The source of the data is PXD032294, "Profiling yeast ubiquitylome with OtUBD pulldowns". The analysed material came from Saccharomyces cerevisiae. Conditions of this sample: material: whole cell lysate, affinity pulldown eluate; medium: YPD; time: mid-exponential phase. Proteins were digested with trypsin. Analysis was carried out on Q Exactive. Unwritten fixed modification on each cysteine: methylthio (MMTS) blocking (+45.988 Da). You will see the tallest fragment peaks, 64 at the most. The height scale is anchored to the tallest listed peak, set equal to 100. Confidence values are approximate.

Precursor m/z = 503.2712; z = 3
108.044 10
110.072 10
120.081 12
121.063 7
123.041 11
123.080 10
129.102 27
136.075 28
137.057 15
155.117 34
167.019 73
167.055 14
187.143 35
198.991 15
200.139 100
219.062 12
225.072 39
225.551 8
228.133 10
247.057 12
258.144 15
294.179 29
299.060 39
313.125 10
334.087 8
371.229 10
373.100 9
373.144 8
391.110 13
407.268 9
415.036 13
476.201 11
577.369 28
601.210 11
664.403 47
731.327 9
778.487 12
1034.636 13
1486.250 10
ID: NIPCSGLLSGLIFK [confident, 99%]
Molecular formula: C68H114N16O18S2 | Mass error: -1.4 ppm | Intensity explained: 43% | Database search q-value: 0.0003 | Protein match: Long-chain-fatty-acid--CoA ligase 4 (FAA4, P47912) | Neutral mass: 1506.792 Da | Stretches of unproven order: N1-I2, P3-C4, S5-L7, G10-L11, F13-K14
Fragment matches:
120.081 imm F
129.102 y(1)-H2O+
200.139 a(2)+
228.133 b(2)+
258.144 internal SGL
294.179 y(2)+
334.087 internal PCS
371.229 internal SGLL
391.110 internal PCSG
407.268 y(3)+
577.369 y(5)+
601.210 b(6)-NH3+
664.403 y(6)+
731.327 b(7)+
1034.636 y(10)+